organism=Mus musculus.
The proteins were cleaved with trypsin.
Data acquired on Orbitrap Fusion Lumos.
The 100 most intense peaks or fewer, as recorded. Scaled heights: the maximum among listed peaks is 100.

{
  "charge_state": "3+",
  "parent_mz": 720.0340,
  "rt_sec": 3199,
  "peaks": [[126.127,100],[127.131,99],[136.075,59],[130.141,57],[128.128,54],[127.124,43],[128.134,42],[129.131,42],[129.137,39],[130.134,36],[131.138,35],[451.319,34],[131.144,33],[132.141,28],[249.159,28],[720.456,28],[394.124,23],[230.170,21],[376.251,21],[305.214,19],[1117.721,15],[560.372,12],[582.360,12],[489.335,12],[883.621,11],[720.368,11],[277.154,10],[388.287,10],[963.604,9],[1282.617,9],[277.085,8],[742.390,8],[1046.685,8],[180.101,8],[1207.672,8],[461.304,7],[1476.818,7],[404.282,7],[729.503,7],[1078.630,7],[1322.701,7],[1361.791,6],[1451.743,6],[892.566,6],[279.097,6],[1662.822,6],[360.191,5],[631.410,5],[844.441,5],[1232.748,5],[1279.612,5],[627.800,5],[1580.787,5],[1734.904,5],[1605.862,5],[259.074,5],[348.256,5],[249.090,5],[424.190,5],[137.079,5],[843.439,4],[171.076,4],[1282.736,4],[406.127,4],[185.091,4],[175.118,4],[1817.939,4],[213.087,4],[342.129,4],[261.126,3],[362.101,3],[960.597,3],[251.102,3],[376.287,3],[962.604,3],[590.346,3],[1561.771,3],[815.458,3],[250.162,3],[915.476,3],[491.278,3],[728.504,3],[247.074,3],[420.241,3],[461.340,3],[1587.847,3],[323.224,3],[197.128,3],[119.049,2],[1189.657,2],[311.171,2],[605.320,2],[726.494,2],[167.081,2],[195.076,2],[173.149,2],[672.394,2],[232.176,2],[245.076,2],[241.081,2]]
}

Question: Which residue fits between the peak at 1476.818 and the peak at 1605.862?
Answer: The gap comes to 129.044. The residue that fits is glutamate (E), residue mass 129.043.

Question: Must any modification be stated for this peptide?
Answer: Yes. What should be reported: oxidation on M3, a TMTpro tag on K11 and a TMTpro tag on K12.

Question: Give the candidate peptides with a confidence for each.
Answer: YLM[Oxidation]EEDEDAYK[TMTpro]K[TMTpro]
Assignment confidence: 99%
Not ruled out: none in contention

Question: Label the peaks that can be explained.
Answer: 126.127 [tag reporter] | 127.124 [tag reporter] | 127.131 [tag reporter] | 128.128 [tag reporter] | 128.134 [tag reporter] | 129.131 [tag reporter] | 129.137 [tag reporter] | 130.134 [tag reporter] | 130.141 [tag reporter] | 131.138 [tag reporter] | 131.144 [tag reporter] | 132.141 [tag reporter] | 136.075 [immonium Y] | 137.079 [immonium Y M+1] | 249.159 [a2] | 250.162 [a2 M+1] | 277.154 [b2] | 305.214 [intact tag] | 360.191 [b3-CH4SO] | 406.127 [int. M[Oxidation]EE] | 424.190 [b3] | 451.319 [y1] | 672.394 [y6-H2O++] | 883.621 [y2] | 1046.685 [y3] | 1117.721 [y4] | 1232.748 [y5] | 1361.791 [y6] | 1476.818 [y7] | 1587.847 [y8-H2O] | 1605.862 [y8] | 1734.904 [y9] | 1817.939 [y10-CH4SO]

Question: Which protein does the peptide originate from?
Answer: Large ribosomal subunit protein uL18 (Rpl5, P47962), residues 210 to 221.